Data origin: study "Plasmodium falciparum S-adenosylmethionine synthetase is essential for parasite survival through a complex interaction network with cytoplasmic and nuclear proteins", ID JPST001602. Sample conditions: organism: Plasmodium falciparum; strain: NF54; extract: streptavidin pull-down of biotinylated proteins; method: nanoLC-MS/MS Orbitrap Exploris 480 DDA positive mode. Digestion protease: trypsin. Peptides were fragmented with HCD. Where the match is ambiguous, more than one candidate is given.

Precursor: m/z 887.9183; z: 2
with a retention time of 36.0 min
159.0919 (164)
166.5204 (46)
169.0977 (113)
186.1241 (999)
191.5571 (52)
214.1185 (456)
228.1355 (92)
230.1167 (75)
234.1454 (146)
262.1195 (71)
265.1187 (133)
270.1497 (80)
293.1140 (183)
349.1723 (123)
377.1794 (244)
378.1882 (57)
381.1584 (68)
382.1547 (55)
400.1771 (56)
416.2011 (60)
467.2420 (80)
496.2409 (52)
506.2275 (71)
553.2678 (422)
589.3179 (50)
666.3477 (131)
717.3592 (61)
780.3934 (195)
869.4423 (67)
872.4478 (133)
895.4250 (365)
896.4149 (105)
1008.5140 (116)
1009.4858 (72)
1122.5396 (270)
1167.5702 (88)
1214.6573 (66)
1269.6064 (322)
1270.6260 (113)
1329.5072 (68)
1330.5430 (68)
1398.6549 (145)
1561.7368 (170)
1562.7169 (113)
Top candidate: NVYEFNIDNIGFDSK 99%
PTMs: none
Precursor error: +0.6 ppm
Stretches of unproven order: N1-V2, S14-K15
Peak annotations: a2 = 186.1241; b2 = 214.1185; int NI = 228.1355; y2 = 234.1454; int FN = 262.1195; int YE-CO = 265.1187; int YE = 293.1140; y3 = 349.1723; b3 = 377.1794; y4 = 496.2409; b4 = 506.2275; y5 = 553.2678; y6 = 666.3477; y7 = 780.3934; y8 = 895.4250; y9 = 1008.5140; y10 = 1122.5396; y11 = 1269.6064; y12 = 1398.6549; y13 = 1561.7368